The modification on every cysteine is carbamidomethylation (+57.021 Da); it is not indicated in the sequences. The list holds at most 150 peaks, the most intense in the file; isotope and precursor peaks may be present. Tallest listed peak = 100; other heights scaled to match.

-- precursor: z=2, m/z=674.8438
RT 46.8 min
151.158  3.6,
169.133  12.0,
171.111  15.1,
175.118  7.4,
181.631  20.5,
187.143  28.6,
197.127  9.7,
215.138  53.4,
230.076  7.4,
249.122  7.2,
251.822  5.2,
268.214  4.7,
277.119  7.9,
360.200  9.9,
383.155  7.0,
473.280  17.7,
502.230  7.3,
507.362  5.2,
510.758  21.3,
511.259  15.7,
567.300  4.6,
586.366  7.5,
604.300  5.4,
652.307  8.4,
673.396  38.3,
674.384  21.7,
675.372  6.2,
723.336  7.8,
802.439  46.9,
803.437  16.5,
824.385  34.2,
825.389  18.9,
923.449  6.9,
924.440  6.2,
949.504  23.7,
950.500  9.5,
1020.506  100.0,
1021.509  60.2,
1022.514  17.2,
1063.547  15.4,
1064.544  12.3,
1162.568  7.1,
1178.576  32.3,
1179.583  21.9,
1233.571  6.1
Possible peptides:
1) AVDNFESLINAR (firm)
Modified residues: none; Calculated monoisotopic mass: 1347.6783 Da; Bond coverage: 8 of 11; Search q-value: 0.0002; Protein: GTP-binding protein RHO2 (RHO2, P06781); Location: 87-98; Measured neutral mass: 1347.673 Da; Peptide ends: one end was not made by the enzyme; Order not fixed by the main ion series: A1-V2, E6-S7, N10-A11
Fragment ions:
802.44: y7
1178.58: y10
949.50: y8
1179.58: y10 M+1
473.28: y4
803.44: y7 M+1
1063.55: y9
171.11: b2
1064.54: y9 M+1
360.20: y3
950.50: y8 M+1
586.37: y5
175.12: y1
383.16: b4-NH3

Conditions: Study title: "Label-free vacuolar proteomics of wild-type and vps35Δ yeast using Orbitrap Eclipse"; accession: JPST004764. Sample species: Saccharomyces cerevisiae. Proteins were cut into peptides with trypsin. Fragmentation by HCD; spectra measured on Orbitrap Eclipse.